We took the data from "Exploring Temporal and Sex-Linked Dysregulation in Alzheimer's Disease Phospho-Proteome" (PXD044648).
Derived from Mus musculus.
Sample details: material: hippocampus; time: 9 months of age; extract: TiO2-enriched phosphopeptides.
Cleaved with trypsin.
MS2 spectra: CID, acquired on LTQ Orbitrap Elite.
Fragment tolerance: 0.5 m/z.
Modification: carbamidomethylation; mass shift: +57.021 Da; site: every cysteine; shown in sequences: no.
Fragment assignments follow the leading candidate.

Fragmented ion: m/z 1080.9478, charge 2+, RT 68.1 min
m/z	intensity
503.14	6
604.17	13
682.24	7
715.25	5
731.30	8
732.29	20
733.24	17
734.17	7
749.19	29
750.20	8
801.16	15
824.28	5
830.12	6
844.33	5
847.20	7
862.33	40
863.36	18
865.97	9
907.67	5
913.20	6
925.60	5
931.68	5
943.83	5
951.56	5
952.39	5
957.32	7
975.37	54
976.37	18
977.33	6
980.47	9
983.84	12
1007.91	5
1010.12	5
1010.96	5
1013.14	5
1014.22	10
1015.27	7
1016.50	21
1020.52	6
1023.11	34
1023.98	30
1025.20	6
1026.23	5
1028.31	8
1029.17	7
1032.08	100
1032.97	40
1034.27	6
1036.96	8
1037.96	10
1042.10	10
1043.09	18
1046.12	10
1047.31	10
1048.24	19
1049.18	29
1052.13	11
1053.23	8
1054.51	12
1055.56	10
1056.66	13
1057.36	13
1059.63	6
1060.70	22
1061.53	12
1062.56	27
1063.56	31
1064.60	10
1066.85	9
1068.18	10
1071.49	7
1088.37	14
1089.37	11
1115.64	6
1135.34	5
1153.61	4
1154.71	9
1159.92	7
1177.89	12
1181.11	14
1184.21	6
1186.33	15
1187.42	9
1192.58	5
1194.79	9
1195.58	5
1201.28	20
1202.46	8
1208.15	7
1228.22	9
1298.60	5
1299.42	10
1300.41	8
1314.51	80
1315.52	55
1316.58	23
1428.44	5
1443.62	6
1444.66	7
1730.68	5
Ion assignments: 503.14 (y4), 604.17 (y5 +T), 733.24 (y6 +E), 862.33 (y7 +E), 975.37 (y8 +I), 1314.51 (y11 +PEI), 1443.62 (y12 +E), 980.47 (y16(2+)), 847.20 (b7), 1186.33 (b10 +PEI), 1299.42 (b11 +I), 1428.44 (b12 +E), 715.25 (y6-18), 844.33 (y7-18), 957.32 (y8-18), 1071.49 (y9-17), 749.19 (b7-98), 830.12 (b7-17), 1088.37 (b10-98), 1032.08 (prec-98(2+)), 734.17 (y6+i), 750.20 (b7-98+i), 863.36 (y7+i), 976.37 (y8+i), 1089.37 (b10-98+i), 1187.42 (b10+i), 1300.41 (b11+i), 1315.52 (y11+i), 1444.66 (y12+i)
Top candidate: NSGYDT[+79.9663]EPEIIEETNVDR
Confidence in the match: more likely than not, 70%
Not ruled out: NS[+79.9663]GYDTEPEIIEETNVDR [less likely, 25%]
Same sequence; the site is what is uncertain.
Observed mass: 2159.881 Da